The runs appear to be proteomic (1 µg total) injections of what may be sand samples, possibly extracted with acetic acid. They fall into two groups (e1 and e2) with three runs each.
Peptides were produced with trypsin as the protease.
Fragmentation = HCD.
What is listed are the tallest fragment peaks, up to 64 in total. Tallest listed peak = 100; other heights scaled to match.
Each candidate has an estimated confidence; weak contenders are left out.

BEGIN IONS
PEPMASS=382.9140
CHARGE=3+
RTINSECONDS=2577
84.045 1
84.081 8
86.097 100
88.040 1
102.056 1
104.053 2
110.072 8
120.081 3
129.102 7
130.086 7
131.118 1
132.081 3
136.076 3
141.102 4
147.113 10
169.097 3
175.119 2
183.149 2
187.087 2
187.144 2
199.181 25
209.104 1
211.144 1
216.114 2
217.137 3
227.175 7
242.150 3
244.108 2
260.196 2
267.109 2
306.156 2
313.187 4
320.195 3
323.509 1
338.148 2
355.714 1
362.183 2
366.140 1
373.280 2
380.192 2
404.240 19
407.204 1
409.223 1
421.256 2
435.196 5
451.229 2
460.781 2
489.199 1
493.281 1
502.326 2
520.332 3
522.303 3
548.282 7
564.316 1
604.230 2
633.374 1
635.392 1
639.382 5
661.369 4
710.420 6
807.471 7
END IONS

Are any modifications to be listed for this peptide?
No.

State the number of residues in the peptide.
The peptide is 10 residues long.

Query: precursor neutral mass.
Using (m/z − 1.00728) × 3, the mass is 1145.720 Da.

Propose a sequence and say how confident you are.
LLLPAHELLK
Estimated probability: 99%

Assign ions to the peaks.
86.10 (imm. L/I), 199.18 (a2), 404.24 (y7^2), 147.11 (y1), 84.08 (imm. K-NH3), 110.07 (imm. H), 129.10 (y1-H2O), 130.09 (y1-NH3), 548.28 (int. PAHEL), 227.18 (b2), 807.47 (y7), 710.42 (y6), 435.20 (int. PAHE), 639.38 (y5), 661.37 (int. PAHELL), 141.10 (int. PA-CO), 320.20 (y5^2), 169.10 (int. PA), 306.16 (int. PAH), 502.33 (y4), 267.11 (int. HE), 451.23 (int. AHEL), 362.18 (int. HEL-H2O), 187.14 (y3^2), 338.15 (int. AHE), 460.78 (y8^2), 260.20 (y2), 380.19 (int. HEL), 373.28 (y3), 183.15 (int. LP-CO), 84.05 (imm. E-H2O), 209.10 (int. AH), 493.28 (int. HELL), 102.06 (imm. E), 355.71 (y6^2), 211.14 (int. LP)

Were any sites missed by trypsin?
No missed sites.

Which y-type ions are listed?
y1, y2, y3, y4, y5, y6, y7 and y8.

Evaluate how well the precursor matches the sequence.
The mass error is +2.6 ppm, as the calculated m/z is 382.9130.

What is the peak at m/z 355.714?
m/z 355.714 = y6^2; the last 6 residues (AHELLK), charge 2+.